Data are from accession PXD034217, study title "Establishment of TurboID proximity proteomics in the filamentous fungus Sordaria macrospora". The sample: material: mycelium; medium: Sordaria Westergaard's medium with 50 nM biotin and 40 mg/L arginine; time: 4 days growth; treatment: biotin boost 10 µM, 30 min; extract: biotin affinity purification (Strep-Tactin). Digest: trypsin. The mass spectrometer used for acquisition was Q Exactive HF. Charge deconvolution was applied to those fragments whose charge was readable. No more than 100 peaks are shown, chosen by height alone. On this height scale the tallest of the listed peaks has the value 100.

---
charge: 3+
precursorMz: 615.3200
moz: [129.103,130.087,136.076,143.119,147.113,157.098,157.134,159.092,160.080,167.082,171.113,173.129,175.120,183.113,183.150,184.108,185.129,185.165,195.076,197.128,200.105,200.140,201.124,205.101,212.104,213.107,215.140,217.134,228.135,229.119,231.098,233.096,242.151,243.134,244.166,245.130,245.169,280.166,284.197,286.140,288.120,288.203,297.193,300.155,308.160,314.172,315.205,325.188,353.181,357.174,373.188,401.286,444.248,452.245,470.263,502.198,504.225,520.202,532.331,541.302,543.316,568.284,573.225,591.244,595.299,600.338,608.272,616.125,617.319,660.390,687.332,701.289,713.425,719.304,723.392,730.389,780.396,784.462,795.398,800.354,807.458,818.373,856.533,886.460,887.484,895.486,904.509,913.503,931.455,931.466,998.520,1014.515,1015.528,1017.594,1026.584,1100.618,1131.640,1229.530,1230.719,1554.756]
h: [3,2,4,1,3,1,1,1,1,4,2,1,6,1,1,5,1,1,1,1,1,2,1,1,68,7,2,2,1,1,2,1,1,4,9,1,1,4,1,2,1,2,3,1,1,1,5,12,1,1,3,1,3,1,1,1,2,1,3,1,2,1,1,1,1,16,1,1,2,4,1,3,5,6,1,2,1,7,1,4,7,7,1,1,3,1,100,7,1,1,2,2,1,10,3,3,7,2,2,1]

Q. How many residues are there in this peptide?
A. 18 amino acid residues.

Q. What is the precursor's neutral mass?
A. Neutral mass: 1842.938 Da; formula: (m/z − 1.00728) × 3.

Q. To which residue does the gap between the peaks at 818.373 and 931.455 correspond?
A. The observed gap, 113.082, agrees with the residue mass of leucine or isoleucine (L/I), 113.084.

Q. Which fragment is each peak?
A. y(1)+ (147.113) | y(2)+ (244.166) | y(3)+ (315.205) | y(4)+ (444.248) | y(5)+ (543.316) | y(6)+ (600.338) | y(7)+ (713.425) | y(8)+ (784.462) | y(9)+ (913.503) | y(10)+ (1026.584) | b(2)+ (233.096) | b(5)+ (520.202) | b(6)+ (591.244) | b(7)+ (719.304) | b(8)+ (818.373) | b(9)+ (931.455) | y(1)-H2O+ (129.103) | y(1)-NH3+ (130.087) | y(3)-H2O+ (297.193) | y(9)-H2O+ (895.486) | b(5)-H2O+ (502.198) | b(7)-H2O+ (701.289) | b(8)-H2O+ (800.354) | a(2)+ (205.101) | internal ALG (242.151) | internal GVE (286.140) | internal TEG (288.120) | internal VEA (300.155) | internal LEA (314.172) | internal QVLE (470.263) | y(2)+ iso1 (245.169)

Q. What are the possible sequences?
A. MTEGTAQVLEALGVEAPK (prob. 99%)